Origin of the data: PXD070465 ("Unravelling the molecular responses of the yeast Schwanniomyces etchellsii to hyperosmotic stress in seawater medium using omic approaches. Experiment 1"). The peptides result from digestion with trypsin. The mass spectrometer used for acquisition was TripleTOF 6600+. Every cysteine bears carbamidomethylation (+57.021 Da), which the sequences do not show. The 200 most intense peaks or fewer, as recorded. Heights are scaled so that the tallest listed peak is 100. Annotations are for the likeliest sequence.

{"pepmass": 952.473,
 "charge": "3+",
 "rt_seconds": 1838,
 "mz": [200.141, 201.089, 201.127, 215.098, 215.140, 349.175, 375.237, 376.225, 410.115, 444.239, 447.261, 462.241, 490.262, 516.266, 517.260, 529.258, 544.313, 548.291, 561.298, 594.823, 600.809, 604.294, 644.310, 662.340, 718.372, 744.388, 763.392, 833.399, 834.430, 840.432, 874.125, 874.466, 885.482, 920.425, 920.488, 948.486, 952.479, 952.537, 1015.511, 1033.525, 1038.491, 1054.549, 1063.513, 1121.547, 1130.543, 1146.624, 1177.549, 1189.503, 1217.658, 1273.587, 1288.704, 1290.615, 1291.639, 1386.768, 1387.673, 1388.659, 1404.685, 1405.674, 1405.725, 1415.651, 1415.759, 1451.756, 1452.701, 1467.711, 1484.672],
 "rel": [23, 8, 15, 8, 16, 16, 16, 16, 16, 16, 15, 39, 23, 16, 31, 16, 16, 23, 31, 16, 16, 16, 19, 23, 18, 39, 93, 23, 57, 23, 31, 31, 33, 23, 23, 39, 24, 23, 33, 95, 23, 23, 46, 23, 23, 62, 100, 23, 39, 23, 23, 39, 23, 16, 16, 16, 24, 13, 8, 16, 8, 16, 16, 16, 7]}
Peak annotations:
| m/z | ion |
|---|---|
| 375.237 | y3 +VTR |
| 490.262 | y4 +D |
| 561.298 | y5 +A |
| 662.340 | y6 +T |
| 763.392 | y7 +T |
| 834.430 | y8 +A |
| 948.486 | y9 +N |
| 1063.513 | y10 +D |
| 1177.549 | y11 +N |
| 1290.615 | y12 +L |
| 1404.685 | y13 +N |
| 718.372 | b7 |
| 833.399 | b8 +D |
| 920.425 | b9 +S |
| 1033.525 | b10 +I |
| 517.260 | b10^2 |
| 1217.658 | b12 +LA |
| 1451.756 | b14 +SF |
| 1273.587 | y12-NH3 |
| 1015.511 | b10-H2O |
| 600.809 | b12-NH3^2 |
| 1038.491 | b20-NH3^2 |
Leading candidate: STTSNKVDSILASFNLNDNATTADVTR 99%
Modifications: none | Calculated monoisotopic mass: 2854.3945 Da | Explained intensity: 49% | Bond coverage: 16 of 26 | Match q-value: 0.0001 | Stretches of unproven order: S1-V7, L11-A12, S13-F14, V25-R27